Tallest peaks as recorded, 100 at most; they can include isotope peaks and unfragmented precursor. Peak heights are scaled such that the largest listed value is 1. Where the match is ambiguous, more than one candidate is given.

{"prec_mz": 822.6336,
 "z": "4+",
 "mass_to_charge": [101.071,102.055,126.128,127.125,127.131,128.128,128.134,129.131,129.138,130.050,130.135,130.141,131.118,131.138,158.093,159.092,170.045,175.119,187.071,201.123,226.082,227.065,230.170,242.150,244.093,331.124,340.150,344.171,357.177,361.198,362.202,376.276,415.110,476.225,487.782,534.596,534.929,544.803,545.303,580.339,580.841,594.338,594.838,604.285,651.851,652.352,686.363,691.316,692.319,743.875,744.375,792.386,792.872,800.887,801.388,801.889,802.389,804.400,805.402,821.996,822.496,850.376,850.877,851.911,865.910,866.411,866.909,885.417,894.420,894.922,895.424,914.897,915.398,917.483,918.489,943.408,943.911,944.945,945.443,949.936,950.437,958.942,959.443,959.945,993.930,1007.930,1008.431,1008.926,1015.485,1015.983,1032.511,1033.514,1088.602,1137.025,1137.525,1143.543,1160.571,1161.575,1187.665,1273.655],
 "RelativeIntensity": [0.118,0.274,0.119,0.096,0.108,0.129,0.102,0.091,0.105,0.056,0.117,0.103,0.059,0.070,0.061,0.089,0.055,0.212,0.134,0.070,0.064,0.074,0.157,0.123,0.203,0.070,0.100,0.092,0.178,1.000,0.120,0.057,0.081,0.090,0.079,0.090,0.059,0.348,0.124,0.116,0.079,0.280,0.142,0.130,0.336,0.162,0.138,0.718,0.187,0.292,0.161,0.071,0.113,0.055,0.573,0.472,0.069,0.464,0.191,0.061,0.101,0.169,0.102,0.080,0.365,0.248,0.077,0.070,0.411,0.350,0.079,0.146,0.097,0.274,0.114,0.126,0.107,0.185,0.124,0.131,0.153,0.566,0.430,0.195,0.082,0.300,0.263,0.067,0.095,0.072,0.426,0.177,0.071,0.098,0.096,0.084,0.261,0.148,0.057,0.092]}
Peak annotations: 175.12: y1, 361.20: y2, 476.23: y3, 604.29: y4, 691.32: y5, 804.40: y6, 917.48: y7, 1032.51: y8, 1160.57: y9, 1273.66: y10, 487.78: b4++, 1088.60: b5, 544.80: b5++, 1187.67: b6, 594.34: b6++, 651.85: b7++, 850.38: b10++, 914.90: b11++, 943.41: b12++, 1007.93: b13++, 158.09: y1-NH3, 344.17: y2-NH3, 1015.49: y8-NH3, 1143.54: y9-NH3, 686.36: b8-H3PO4++, 743.88: b9-H3PO4++, 801.39: b10-H3PO4++, 865.91: b11-H3PO4++, 894.42: b12-H3PO4++, 958.94: b13-H3PO4++, 1137.03: b16-H3PO4++, 187.07: int(EG), 201.12: int(LS), 226.08: int(EN-H2O), 242.15: int(LQ), 244.09: int(EN), 331.12: int(SQD), 357.18: int(LQD), 101.07: immonium Q, 102.06: immonium E, 159.09: immonium W, 230.17: intact tag, 126.13: reporter, 127.13: reporter, 127.13: reporter, 128.13: reporter, 128.13: reporter, 129.13: reporter, 129.14: reporter, 130.14: reporter, 130.14: reporter, 131.14: reporter, 362.20: y2 isotope, 545.30: b5++ isotope, 594.84: b6++ isotope, 652.35: b7++ isotope, 692.32: y5 isotope, 744.38: b9-H3PO4++ isotope, 801.89: b10-H3PO4++ isotope, 802.39: b10-H3PO4++ 2nd isotope, 805.40: y6 isotope, 850.88: b10++ isotope, 866.41: b11-H3PO4++ isotope, 866.91: b11-H3PO4++ 2nd isotope, 894.92: b12-H3PO4++ isotope, 895.42: b12-H3PO4++ 2nd isotope, 915.40: b11++ isotope, 918.49: y7 isotope, 943.91: b12++ isotope, 959.44: b13-H3PO4++ isotope, 959.95: b13-H3PO4++ 2nd isotope, 1008.43: b13++ isotope, 1008.93: b13++ 2nd isotope, 1033.51: y8 isotope, 1137.53: b16-H3PO4++ isotope, 1161.58: y9 isotope
Candidates: {"(+229.16)-K(+229.16)EEENVDS(+79.97)DDEGELQDLLSQDWR": "secure"}
Calculated monoisotopic mass: 3286.4920 Da | Source protein: Zinc finger protein 830 (Znf830, Q3MHS2) | Protein's organism: Rattus norvegicus | Stretches of unproven order: K1-E4, S8-D10

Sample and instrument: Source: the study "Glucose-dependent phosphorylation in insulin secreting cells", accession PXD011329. Source species: Rattus norvegicus. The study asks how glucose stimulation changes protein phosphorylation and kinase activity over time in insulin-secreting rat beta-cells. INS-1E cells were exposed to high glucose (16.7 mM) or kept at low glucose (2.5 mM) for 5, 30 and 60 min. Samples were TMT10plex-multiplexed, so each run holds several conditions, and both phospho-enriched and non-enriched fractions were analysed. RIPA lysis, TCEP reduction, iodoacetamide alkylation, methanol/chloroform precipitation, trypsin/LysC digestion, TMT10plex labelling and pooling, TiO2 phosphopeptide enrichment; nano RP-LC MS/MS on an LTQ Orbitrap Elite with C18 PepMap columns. Sample conditions: strain: INS-1E; material: cell lysate; medium: Krebs-Ringer bicarbonate HEPES buffer; extract: TiO2 phosphopeptide-enriched; multiplexed conditions: high glucose 16.7 mM and low glucose 2.5 mM at 5, 30 and 60 min. Enzyme used for proteolysis: trypsin. Mass spectrometer used: LTQ Orbitrap Elite.